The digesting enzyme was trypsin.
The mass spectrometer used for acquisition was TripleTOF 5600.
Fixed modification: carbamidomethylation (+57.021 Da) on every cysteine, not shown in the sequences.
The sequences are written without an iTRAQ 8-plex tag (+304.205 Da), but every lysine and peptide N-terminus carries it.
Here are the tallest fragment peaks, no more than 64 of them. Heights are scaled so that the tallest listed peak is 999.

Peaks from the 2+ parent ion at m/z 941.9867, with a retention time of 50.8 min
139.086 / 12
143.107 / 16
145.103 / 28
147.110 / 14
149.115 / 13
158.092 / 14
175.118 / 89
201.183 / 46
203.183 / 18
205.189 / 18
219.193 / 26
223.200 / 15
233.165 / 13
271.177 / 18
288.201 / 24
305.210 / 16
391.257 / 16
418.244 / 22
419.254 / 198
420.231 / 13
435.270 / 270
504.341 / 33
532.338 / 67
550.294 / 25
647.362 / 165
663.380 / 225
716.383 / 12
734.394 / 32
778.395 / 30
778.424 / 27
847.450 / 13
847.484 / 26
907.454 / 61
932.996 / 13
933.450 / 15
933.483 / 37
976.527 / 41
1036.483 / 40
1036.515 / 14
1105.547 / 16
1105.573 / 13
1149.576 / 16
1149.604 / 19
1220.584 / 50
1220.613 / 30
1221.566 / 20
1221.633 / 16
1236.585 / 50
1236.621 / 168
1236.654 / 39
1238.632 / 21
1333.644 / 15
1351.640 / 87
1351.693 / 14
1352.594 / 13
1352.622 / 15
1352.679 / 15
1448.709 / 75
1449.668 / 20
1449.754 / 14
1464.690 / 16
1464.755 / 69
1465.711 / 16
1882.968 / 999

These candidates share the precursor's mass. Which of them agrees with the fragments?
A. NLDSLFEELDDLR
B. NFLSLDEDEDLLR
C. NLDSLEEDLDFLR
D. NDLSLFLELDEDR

Best fit: C
How many b and y ions match? 11 for A, 4 for B, 20 for C and 9 for D.

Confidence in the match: almost certain
Identified fragments: {"precursor": 1882.968, "y3": 435.270, "y5": 663.380, "b1": 419.254, "y10": 1236.621, "b3": 647.362, "y1": 175.118, "y11": 1351.640, "b10": 1448.709, "b2": 532.338, "y7": 907.454, "b8": 1220.584, "b6": 976.527, "y8": 1036.483, "precursor-NH3++": 933.483, "a2": 504.341, "b4": 734.394, "y6": 778.395, "b5": 847.484, "y4": 550.294, "y2": 288.201, "y3-NH3": 418.244, "y2-NH3": 271.177, "whole tag": 305.210, "y9": 1149.576, "a1": 391.257, "y11-H2O": 1333.644, "y1-NH3": 158.092, "precursor-H2O++": 932.996, "b7": 1105.573, "b4-H2O": 716.383}